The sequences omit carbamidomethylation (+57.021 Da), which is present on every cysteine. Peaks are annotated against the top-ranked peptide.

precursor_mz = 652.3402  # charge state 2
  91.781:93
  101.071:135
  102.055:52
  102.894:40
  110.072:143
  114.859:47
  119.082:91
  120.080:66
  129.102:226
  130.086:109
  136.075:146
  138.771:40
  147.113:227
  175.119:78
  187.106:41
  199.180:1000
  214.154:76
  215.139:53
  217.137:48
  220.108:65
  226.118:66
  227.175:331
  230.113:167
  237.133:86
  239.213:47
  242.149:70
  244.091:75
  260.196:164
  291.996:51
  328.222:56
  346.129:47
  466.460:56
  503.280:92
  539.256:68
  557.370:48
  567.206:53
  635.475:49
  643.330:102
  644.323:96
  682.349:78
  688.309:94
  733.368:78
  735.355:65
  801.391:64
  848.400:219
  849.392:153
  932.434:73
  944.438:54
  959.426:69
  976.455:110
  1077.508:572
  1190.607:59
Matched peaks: 147.113 -> y1, 260.196 -> y2, 503.280 -> y4, 733.368 -> y6, 848.400 -> y7, 976.455 -> y8, 1077.508 -> y9, 539.256 -> y9++, 227.175 -> b2, 328.222 -> b3, 801.391 -> b7, 129.102 -> y1-H2O, 130.086 -> y1-NH3, 959.426 -> y8-NH3, 199.180 -> a2, 643.330 -> precursor-H2O++, 215.139 -> IT internal, 230.113 -> TQ internal, 244.091 -> QD internal, 101.071 -> imm(Q), 102.055 -> imm(E)
Likeliest peptide: LITQDTENELK [high, 99%]
Theoretical neutral mass: 1302.6667 Da
Matched intensity: 64%
Cleavages seen: 7 of 10
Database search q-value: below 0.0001
Precursor neutral mass: 1302.666 Da

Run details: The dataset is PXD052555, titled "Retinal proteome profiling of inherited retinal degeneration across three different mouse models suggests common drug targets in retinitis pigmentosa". Organism of origin: Mus musculus. Protein cleavage by trypsin. Instrument used: Q Exactive. Fragmentation used: HCD.